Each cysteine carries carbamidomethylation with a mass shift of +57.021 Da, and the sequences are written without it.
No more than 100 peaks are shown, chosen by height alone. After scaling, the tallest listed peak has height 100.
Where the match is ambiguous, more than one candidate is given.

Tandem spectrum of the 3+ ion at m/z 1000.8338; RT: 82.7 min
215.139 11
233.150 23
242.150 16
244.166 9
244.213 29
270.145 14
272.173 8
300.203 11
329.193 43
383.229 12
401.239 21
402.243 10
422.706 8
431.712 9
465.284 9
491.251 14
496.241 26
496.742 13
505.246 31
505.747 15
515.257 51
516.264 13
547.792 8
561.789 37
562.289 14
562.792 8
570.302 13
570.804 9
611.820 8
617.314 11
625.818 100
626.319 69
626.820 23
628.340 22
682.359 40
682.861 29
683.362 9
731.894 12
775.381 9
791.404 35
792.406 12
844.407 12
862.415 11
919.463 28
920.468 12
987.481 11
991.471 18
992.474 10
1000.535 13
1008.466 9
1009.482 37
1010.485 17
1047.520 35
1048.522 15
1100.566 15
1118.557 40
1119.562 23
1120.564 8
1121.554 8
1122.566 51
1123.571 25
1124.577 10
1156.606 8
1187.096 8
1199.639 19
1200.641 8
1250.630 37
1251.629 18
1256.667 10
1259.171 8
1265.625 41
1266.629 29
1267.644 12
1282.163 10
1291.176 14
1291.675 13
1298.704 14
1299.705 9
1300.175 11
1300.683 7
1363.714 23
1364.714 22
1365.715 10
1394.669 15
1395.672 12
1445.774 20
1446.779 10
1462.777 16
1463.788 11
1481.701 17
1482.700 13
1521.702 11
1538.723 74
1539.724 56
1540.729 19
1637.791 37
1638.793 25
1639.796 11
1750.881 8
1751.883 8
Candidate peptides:
  AVAHHTSASFIQIVGSEFAQQYLGEGPR [0.99]
Mods: none
Monoisotopic mass: 2999.4890 Da
Precursor error: -3.1 ppm
Explained intensity: 78%
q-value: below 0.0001
Protein match: 26s proteasome subunit P45 family protein, putative (EHI_177320, C4LY36)
Position in protein: 189-216
Order not shown by the fragments: A1-A3, H4-T6, S7-A8, G24-E25, P27-R28
Interpreted peaks: 242.150 -> b3, 272.173 -> y2, 329.193 -> y3, 422.706 -> b9-H2O++, 431.712 -> b9++, 496.241 -> b10-H2O++, 496.742 -> b10-H2O++ isotope, 505.246 -> b10++, 505.747 -> b10++ isotope, 515.257 -> y5, 516.264 -> y5 isotope, 561.789 -> b11++, 562.289 -> b11++ isotope, 562.792 -> b11++ 2nd isotope, 617.314 -> b6, 625.818 -> b12++, 626.319 -> b12++ isotope, 626.820 -> b12++ 2nd isotope, 628.340 -> y6, 682.359 -> b13++, 682.861 -> b13++ isotope, 683.362 -> b13++ 2nd isotope, 731.894 -> b14++, 775.381 -> b8, 791.404 -> y7, 792.406 -> y7 isotope, 844.407 -> b9-H2O, 862.415 -> b9, 919.463 -> y8, 920.468 -> y8 isotope, 991.471 -> b10-H2O, 992.474 -> b10-H2O isotope, 1009.482 -> b10, 1010.485 -> b10 isotope, 1047.520 -> y9, 1048.522 -> y9 isotope, 1118.557 -> y10, 1119.562 -> y10 isotope, 1120.564 -> y10 2nd isotope, 1122.566 -> b11, 1123.571 -> b11 isotope, 1124.577 -> b11 2nd isotope, 1250.630 -> b12, 1251.629 -> b12 isotope, 1265.625 -> y11, 1266.629 -> y11 isotope, 1363.714 -> b13, 1364.714 -> b13 isotope, 1365.715 -> b13 2nd isotope, 1394.669 -> y12, 1395.672 -> y12 isotope, 1462.777 -> b14, 1463.788 -> b14 isotope, 1481.701 -> y13, 1482.700 -> y13 isotope, 1521.702 -> y14-NH3, 1538.723 -> y14, 1539.724 -> y14 isotope, 1540.729 -> y14 2nd isotope, 1637.791 -> y15, 1638.793 -> y15 isotope, 1639.796 -> y15 2nd isotope, 1750.881 -> y16, 1751.883 -> y16 isotope

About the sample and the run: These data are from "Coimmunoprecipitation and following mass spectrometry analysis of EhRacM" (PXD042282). Source organism: Entamoeba histolytica HM-1:IMSS. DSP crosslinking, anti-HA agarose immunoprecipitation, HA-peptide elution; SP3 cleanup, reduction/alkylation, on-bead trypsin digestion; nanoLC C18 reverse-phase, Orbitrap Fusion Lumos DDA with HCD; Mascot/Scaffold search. Experimental condition: strain: HM-1:IMSS; material: trophozoites; genotype: empty vector (pEhEx-HA mock); treatment: DSP crosslinking; medium: BIS medium; extract: anti-HA co-immunoprecipitation eluate. Cleavage enzyme: trypsin. MS used: Orbitrap Fusion Lumos.